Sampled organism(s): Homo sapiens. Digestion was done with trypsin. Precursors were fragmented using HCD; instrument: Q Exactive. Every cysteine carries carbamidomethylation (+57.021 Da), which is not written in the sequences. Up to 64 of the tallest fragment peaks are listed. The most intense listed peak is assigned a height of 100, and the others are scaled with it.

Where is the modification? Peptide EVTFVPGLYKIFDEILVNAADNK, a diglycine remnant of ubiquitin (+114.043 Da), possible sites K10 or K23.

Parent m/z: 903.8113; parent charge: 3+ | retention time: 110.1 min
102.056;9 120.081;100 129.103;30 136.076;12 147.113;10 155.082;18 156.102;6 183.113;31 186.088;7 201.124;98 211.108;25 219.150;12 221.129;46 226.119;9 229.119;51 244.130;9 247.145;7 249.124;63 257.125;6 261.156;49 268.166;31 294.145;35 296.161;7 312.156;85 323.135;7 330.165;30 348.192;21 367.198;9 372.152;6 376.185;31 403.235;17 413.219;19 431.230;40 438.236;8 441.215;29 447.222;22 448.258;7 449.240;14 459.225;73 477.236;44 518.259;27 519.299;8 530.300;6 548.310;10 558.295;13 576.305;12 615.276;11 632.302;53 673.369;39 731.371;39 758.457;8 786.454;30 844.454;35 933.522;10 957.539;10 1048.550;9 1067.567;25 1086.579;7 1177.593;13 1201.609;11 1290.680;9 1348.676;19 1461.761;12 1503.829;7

The residue carrying it is K10: EVTFVPGLYK(gg)IFDEILVNAADNK. Agreement with y3 at 376.185, y7 at 731.371 and y8 at 844.454 is found for K10 but not for K23.

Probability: 99%
Labelled peaks: 120.081 -> immonium F; 201.124 -> a2; 312.156 -> b3-H2O; 459.225 -> b4-H2O; 249.124 -> internal TF; 632.302 -> y6; 229.119 -> b2; 261.156 -> y2; 221.129 -> internal TF-CO; 477.236 -> b4; 431.230 -> internal PGLY; 731.371 -> y7; 673.369 -> internal PGLYK(gg); 844.454 -> y8; 376.185 -> y3; 268.166 -> internal PGL; 786.454 -> internal PGLYK(gg)I; 129.103 -> y1-H2O; 330.165 -> b3; 518.259 -> y5; 211.108 -> b2-H2O; 1067.567 -> y18²⁺; 447.222 -> y4; 348.192 -> internal VTF; 1348.676 -> y12; 155.082 -> internal PG; 449.240 -> a4; 558.295 -> b5-H2O; 1461.761 -> y13; 136.076 -> immonium Y; 576.305 -> b5; 219.150 -> internal FV-CO; 615.276 -> y6-NH3; 1201.609 -> y11; 147.113 -> y1; 957.539 -> y9; 548.310 -> a5; 102.056 -> a1; 244.130 -> y2-NH3; 247.145 -> internal FV; 1086.579 -> y10; 186.088 -> internal NA; 372.152 -> internal NAAD; 257.125 -> internal NAA